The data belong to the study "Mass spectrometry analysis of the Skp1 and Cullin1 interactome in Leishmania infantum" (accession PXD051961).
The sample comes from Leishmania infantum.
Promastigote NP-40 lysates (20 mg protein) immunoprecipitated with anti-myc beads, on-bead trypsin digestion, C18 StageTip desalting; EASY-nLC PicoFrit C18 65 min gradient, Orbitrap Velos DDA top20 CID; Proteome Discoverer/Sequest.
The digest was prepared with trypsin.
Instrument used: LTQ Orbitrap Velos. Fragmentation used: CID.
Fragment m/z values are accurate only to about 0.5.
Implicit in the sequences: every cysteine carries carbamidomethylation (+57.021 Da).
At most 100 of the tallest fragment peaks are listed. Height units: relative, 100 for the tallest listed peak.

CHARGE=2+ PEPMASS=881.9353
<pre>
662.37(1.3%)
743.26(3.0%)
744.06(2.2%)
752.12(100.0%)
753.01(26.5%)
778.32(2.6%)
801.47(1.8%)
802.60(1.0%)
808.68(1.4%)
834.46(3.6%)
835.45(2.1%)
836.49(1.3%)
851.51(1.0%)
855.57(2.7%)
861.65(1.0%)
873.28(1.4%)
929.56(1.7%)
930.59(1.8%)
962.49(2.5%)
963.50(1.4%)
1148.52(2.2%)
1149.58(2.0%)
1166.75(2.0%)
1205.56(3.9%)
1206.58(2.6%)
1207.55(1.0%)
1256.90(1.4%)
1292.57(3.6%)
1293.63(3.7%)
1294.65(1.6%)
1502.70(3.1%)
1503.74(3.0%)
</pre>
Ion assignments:
662.37: y5
834.46: y7
962.49: y8
1148.52: y9
1205.56: y10
1292.57: y11
1502.70: y13
752.12: y13(2+)
801.47: b7
929.56: b8
802.60: b7 iso1
835.45: y7 iso1
963.50: y8 iso1
1149.58: y9 iso1
1206.58: y10 iso1
1293.63: y11 iso1
1503.74: y13 iso1
Putative IDs:
1) FIPISGWQGDNMIER [99%]
Monoisotopic mass: 1761.8508 Da
Precursor mass error: +3.0 ppm
Bonds covered: 7 of 14
Neutral mass: 1761.856 Da
Stretches of unproven order: F1-I2, P3-I4, G9-D10, N11-R15